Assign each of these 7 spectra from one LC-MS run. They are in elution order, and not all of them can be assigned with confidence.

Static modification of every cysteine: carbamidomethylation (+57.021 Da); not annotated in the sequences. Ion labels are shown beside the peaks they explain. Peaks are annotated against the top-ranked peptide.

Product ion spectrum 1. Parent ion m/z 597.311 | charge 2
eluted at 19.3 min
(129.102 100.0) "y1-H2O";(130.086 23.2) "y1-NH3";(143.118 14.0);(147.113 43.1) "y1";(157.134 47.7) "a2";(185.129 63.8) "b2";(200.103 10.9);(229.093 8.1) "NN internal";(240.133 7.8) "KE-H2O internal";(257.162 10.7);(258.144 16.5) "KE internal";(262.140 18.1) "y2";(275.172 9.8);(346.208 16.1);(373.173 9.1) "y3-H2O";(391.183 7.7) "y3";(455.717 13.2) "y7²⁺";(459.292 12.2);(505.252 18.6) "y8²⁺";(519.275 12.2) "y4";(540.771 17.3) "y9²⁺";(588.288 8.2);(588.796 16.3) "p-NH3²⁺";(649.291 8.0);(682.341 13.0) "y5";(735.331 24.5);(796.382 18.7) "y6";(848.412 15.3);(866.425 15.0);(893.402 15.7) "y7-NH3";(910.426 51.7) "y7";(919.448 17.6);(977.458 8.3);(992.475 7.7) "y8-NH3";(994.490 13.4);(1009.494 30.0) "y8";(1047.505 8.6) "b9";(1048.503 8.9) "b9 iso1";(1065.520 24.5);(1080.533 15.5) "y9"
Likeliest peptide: LAVNNYKEDK [0.99]
Chemical formula: C52H84N14O18
Calculated monoisotopic mass: 1192.6088 Da
Observed mass: 1192.607 Da

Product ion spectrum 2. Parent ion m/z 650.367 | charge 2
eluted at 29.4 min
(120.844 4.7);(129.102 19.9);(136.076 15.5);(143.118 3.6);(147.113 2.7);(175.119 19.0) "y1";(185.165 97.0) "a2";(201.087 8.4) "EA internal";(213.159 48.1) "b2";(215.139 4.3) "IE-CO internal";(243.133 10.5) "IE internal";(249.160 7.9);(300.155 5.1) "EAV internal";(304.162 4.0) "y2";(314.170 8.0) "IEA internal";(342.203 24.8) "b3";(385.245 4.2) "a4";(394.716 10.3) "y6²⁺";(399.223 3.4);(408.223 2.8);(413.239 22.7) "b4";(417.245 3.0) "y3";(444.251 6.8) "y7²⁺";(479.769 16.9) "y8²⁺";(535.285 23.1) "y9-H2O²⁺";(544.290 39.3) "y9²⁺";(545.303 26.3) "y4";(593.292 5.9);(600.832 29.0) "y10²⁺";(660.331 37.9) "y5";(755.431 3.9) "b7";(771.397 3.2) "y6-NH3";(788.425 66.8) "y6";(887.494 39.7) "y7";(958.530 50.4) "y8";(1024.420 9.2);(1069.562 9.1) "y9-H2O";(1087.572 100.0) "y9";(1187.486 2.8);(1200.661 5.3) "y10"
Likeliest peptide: VIEAVKDQLER [0.99]
Chemical formula: C56H98N16O19
Calculated monoisotopic mass: 1298.7194 Da
Observed mass: 1298.719 Da

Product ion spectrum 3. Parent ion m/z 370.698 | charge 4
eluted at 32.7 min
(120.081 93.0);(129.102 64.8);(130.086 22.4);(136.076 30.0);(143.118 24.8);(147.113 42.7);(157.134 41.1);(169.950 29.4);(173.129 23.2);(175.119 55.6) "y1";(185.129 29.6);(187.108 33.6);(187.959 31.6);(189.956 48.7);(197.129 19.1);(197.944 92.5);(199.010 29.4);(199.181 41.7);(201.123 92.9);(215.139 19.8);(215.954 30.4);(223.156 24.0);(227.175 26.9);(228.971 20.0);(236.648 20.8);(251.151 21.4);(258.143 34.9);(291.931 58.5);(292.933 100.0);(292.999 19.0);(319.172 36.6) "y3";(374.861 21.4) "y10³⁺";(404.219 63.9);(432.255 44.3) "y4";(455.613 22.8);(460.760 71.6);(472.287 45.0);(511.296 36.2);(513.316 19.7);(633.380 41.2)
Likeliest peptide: MILHISDTHLGSR [0.90]
Chemical formula: C63H106N20O19S
Calculated monoisotopic mass: 1478.7664 Da
Observed mass: 1478.763 Da

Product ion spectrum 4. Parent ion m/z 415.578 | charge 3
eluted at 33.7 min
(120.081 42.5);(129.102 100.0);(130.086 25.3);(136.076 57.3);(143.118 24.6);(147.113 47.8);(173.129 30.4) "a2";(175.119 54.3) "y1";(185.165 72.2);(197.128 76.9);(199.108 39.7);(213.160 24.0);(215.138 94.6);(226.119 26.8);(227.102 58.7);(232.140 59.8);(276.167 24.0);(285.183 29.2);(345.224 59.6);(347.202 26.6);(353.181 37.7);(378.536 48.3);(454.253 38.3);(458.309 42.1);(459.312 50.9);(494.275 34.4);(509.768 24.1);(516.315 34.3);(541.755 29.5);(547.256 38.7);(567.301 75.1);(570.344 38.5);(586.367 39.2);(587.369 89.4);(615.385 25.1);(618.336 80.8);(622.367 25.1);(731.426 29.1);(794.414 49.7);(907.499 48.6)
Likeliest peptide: ISVALDKETLR [0.60] / VSLNKLKEEGK [0.05]
More than one peptide fits the precursor and some of the fragments.
Observed mass: 1243.712 Da
Probably mixed in: IPEIGDKFATR/3 at m/z 416.23, with 276.17 is y2, 347.20 is y3, 494.28 is y4, 622.37 is y5, 794.41 is y7, 907.50 is y8

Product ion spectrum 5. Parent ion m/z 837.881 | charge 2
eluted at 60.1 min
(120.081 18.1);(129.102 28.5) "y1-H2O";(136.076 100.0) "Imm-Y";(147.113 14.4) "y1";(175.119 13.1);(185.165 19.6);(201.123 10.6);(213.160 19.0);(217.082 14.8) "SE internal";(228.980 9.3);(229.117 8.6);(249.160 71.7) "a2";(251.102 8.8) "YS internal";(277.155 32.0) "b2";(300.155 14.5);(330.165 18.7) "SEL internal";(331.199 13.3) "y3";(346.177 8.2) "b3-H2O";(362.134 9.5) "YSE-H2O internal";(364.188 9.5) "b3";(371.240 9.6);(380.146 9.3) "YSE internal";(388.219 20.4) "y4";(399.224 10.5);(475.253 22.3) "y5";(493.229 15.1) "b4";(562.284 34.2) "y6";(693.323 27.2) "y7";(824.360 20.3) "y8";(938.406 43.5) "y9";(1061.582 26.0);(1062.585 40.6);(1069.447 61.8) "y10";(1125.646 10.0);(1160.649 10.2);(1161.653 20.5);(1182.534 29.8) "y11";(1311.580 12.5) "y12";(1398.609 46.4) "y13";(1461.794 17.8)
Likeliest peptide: IYSELMNMMSSGPSK [0.99]
Chemical formula: C70H115N17O24S3
Calculated monoisotopic mass: 1673.7463 Da
Observed mass: 1673.747 Da

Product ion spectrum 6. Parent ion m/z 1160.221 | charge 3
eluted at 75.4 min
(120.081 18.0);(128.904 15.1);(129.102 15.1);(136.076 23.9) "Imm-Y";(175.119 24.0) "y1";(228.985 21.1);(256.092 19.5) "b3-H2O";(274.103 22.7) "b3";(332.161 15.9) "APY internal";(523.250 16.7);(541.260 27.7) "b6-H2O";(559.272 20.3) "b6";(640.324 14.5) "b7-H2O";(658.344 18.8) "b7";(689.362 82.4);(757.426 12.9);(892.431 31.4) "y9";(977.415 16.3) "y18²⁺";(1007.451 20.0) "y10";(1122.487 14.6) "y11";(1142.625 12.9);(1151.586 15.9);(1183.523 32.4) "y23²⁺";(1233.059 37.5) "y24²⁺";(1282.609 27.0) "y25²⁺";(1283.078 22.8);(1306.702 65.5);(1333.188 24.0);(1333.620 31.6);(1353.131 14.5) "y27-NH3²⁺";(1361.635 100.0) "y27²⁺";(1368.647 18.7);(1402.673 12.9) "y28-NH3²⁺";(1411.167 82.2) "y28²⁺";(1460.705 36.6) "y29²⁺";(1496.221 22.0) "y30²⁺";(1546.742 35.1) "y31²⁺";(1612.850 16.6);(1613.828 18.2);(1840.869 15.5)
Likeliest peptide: DGTITAVVGTVVGNLGAPYRDANDDDSGNVMSAAR [0.90]
Chemical formula: C143H232N44O55S
Calculated monoisotopic mass: 3477.6430 Da
Observed mass: 3477.641 Da

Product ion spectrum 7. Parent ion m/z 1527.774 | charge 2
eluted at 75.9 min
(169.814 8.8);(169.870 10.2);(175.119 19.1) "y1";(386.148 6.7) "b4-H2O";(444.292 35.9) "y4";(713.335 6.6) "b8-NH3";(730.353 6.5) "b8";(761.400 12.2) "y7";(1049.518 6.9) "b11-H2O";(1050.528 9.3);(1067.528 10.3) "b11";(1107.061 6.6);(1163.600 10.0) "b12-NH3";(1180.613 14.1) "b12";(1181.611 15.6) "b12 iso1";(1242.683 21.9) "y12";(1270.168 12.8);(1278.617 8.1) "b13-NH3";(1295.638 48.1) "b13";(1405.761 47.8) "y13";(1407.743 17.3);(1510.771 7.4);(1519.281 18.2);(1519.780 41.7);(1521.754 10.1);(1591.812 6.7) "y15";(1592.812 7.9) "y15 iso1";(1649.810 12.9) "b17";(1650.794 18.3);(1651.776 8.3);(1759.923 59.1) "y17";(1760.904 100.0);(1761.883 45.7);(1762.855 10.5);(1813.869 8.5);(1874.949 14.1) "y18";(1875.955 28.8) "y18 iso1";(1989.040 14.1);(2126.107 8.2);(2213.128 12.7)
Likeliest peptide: NMGTIGGVISHLDPAADYPASLIAMDAVVR [0.90]
Chemical formula: C133H216N36O42S2
Calculated monoisotopic mass: 3053.5314 Da
Observed mass: 3053.533 Da

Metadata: Sample conditions: organism: Metallosphaera javensis and Candidatus Micrarchaeota ARM-1; material: whole cells; treatment: co-culture with symbiont ARM-1. Enzymatic digestion was performed using trypsin. The instrument in this experiment was Orbitrap Exploris 480; ions were fragmented by HCD.